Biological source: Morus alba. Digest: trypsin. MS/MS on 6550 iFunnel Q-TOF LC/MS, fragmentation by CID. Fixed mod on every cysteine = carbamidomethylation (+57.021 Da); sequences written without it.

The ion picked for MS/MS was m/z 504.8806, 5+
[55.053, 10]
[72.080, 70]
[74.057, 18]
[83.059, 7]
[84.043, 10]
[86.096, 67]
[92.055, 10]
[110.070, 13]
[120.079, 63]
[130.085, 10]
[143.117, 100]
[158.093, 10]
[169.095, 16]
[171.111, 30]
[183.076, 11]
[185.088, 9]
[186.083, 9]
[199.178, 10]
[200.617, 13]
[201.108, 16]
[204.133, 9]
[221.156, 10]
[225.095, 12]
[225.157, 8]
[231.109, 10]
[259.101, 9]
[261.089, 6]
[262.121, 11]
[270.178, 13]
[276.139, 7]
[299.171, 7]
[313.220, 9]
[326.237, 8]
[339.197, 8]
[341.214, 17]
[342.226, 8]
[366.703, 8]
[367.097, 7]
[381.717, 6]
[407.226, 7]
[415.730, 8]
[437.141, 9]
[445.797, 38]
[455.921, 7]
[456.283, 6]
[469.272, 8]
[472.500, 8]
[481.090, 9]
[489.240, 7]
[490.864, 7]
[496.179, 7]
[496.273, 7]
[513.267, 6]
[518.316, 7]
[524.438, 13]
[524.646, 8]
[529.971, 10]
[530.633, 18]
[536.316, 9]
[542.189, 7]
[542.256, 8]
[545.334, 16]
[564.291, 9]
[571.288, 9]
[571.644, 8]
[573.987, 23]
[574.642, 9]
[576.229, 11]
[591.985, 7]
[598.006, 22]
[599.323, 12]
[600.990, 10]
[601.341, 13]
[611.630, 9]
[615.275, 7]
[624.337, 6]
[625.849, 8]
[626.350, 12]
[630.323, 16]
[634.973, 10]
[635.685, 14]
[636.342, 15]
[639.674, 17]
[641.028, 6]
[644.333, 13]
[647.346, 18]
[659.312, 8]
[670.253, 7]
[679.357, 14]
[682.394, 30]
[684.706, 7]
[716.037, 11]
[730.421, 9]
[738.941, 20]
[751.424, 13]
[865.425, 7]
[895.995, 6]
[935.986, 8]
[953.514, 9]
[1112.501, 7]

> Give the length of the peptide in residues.
Residues: 23.

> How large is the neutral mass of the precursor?
By the relation M = (m/z − 1.00728) × 5, M is 2519.367 Da.

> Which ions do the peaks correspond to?
y5 (545.334), y11²⁺ (625.849), y12²⁺ +L (682.394), y13²⁺ +L (738.941), y15³⁺ +DQ (573.987), y16²⁺ +A (895.995), y17³⁺ +N (635.685), y18³⁺ +F (684.706), b2 +AV (171.111), b3 +V (270.178), b4 +A (341.214), b5 +Q (469.272), y1-NH3 (158.093), y13-NH3²⁺ (730.421), b6-NH3 (599.323), a2 (143.117), a4 (313.220), internal-VAQ (299.171), internal-QLLT (456.283), imm V (72.080), imm Q-NH3 (84.043), imm L/I (86.096), imm H (110.070), imm F (120.079), y11²⁺ isotope (626.350)

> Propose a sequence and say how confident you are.
AVVAQFNADQLLTDRPHVSALVR, probability 99%